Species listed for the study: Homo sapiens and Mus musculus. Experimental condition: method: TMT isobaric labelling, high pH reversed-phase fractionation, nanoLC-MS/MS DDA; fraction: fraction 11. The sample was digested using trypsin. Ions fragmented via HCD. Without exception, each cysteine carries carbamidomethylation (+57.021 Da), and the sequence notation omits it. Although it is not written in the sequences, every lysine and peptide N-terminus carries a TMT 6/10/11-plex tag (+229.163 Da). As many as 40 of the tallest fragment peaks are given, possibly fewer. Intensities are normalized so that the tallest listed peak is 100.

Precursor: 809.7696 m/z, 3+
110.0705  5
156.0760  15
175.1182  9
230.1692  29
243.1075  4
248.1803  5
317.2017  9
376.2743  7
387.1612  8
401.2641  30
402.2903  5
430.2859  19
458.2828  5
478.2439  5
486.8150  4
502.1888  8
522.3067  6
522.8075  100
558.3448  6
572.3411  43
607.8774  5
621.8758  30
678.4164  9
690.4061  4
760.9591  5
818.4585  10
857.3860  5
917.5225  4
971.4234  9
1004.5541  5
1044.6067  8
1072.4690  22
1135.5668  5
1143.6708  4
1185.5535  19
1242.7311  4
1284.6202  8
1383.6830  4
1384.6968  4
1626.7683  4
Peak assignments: {"y1 +R": 175.1182, "y4 +TAM": 478.2439, "y7 +SYE": 857.3860, "y8 +N": 971.4234, "y9 +T": 1072.4690, "y10 +I": 1185.5535, "y11 +V": 1284.6202, "y12 +V": 1383.6830, "y14 +QD": 1626.7683, "b3++ +KVD": 401.2641, "b5 +QD": 1044.6067, "b5++": 522.8075, "b6 +V": 1143.6708, "b6++": 572.3411, "b7 +V": 1242.7311, "b7++": 621.8758, "b8++ +I": 678.4164, "intact tag": 230.1692, "y12 isotope": 1384.6968}
Proposed peptide: KVDQDVVITNSYETAMR
Match confidence: firm
Modifications: only the fixed ones
Error: -0.5 ppm
Explained intensity: 70%
Bond coverage: 9 of 16
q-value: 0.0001
Observed mass: 2426.287 Da